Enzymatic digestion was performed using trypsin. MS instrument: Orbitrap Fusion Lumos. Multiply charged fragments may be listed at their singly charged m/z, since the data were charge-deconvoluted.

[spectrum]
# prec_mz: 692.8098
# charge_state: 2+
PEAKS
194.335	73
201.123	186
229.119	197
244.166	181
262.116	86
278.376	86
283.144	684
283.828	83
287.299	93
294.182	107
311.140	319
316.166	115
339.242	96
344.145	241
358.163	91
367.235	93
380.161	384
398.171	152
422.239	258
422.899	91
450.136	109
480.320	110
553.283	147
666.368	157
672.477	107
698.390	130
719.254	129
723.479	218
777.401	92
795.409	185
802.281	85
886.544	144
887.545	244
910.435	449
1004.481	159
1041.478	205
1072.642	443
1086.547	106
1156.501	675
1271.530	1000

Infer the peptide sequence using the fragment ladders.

With a charge of 2+, the precursor at m/z 692.8098 amounts to 1383.605 Da as a neutral molecule.

Reading from the C-terminal end, the y series starts at water plus a proton (19.018):
y2 294.182: +275.164 = maybe F + K; order not shown
y ion 422.239: +128.057 = maybe Q, or A + G; order not shown
y ion 553.283: +131.044 = M
y ion 666.368: +113.085 = L/I
y ion 795.409: +129.041 = E
y ion 910.435: +115.026 = D
y ion 1041.478: +131.043 = M
y ion 1156.501: +115.023 = D
y ion 1271.530: +115.029 = D
Intact peptide (MH+) less the final y ion: 113.08 = L/I

b ladder as read from the N-terminus, with a proton (1.007) as the base:
b2 229.119: +228.112 = maybe D + L/I, or E + V, or M + P; order not shown
b3 344.145: +115.026 = D
b ion 719.254: +375.109 = an unresolved gap

Together the steps give LDDMDELM[128.057 Da][275.164 Da], with each open stretch written as its mass. L stands for leucine or isoleucine, which have the same mass.

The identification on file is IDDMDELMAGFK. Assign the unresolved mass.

- AG: calculated 128.059, observed 128.057
- FK: calculated 275.163, observed 275.164
The peptide's calculated mass is 1383.605 Da.

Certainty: 99%
What each peak is:
  201.123 a2
  229.119 b2
  294.182 y2
  344.145 b3
  358.163 internal-DEL
  422.239 y4
  553.283 y5
  666.368 y6
  719.254 b6
  777.401 y7-H2O
  795.409 y7
  910.435 y8
  1041.478 y9
  1156.501 y10
  1271.530 y11